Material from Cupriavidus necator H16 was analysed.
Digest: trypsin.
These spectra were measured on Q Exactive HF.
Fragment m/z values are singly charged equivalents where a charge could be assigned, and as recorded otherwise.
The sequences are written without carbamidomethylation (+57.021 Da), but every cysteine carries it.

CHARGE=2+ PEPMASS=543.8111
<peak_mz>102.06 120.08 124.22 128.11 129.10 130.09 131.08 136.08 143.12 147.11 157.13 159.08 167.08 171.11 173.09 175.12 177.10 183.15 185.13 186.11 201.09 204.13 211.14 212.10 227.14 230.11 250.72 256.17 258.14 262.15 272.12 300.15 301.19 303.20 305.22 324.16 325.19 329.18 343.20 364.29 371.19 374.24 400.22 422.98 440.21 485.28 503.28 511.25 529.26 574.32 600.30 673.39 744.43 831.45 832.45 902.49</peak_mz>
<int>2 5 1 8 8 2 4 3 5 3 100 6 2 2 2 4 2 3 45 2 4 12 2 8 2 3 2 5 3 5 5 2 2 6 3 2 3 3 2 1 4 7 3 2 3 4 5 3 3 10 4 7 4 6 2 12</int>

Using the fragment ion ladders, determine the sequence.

In neutral form, the 2+ precursor at m/z 543.8111 has a mass of 1085.608 Da.

y ladder (C-terminus first), start = water + proton (19.018):
y1 147.11: +128.09 = K
y2 204.13: +57.02 = G
y3 303.20: +99.07 = V
y4 374.24: +71.04 = A
y5 503.28: +129.04 = E
y6 574.32: +71.04 = A
y7 673.39: +99.07 = V
y8 744.43: +71.04 = A
y9 831.45: +87.02 = S
y10 902.49: +71.04 = A
From: last y ion; to: whole peptide (MH+); difference: 184.12 = tentatively A + L/I, order unknown

b fragments, read from the N-terminus, starting with one proton (1.007):
b2 185.13: +184.12 = tentatively A + L/I, order unknown
b3 256.17: +71.04 = A
b4 343.20: +87.03 = S

Sequence with mass gaps: [184.12]ASAVAEAVGK.

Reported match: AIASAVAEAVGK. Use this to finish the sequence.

- AI: calculated 184.121, observed 184.12
Its calculated mass is 1085.608 Da, and the precursor gives 1085.608.

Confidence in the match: secure, 99%
Matched peaks:
102.06  Imm-E
129.10  y1-H2O
130.09  y1-NH3
131.08  internal-AS-CO
143.12  internal-AV-CO
147.11  y1
157.13  a2
159.08  internal-AS
171.11  internal-AV
173.09  internal-AE-CO
185.13  b2
201.09  internal-AE
204.13  y2
212.10  internal-ASA-H2O
230.11  internal-ASA
256.17  b3
258.14  internal-SAV
272.12  internal-AEA
300.15  internal-VAE
303.20  y3
325.19  b4-H2O
329.18  internal-ASAV
343.20  b4
371.19  internal-AVAE
374.24  y4
485.28  y5-H2O
503.28  y5
574.32  y6
673.39  y7
744.43  y8
831.45  y9
902.49  y10